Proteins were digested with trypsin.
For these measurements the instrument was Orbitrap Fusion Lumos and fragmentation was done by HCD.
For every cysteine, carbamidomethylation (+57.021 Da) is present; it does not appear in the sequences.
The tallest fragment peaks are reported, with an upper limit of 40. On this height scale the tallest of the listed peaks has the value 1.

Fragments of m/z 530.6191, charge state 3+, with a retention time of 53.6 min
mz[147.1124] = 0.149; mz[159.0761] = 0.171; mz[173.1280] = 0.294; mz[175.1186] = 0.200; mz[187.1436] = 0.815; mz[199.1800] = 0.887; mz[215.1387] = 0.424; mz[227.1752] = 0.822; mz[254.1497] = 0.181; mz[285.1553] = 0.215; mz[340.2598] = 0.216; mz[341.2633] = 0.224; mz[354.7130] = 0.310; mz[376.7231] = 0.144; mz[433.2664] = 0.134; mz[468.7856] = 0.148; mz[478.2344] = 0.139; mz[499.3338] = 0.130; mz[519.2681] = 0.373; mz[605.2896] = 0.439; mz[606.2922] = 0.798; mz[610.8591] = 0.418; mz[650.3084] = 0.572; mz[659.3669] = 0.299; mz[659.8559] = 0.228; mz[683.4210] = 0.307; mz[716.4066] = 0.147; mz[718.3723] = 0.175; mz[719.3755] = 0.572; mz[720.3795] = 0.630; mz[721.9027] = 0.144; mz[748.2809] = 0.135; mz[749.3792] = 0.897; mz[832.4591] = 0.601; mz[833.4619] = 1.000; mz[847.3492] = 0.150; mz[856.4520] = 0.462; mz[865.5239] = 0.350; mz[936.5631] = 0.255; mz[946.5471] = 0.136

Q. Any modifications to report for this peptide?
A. Yes, namely phosphorylation on S9.

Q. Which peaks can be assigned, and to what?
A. 147.1124 = y1; 499.3338 = y4; 683.4210 = y6; 159.0761 = b2; 376.7231 = y7-H3PO4 2+; 865.5239 = y8-H3PO4; 433.2664 = y8-H3PO4 2+; 936.5631 = y9-H3PO4; 468.7856 = y9-H3PO4 2+; 610.8591 = y12-H3PO4 2+; 254.1497 = b3-H2O

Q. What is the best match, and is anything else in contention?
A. ASIGNIALS[Phospho]PSPVRK
Estimated probability: 95%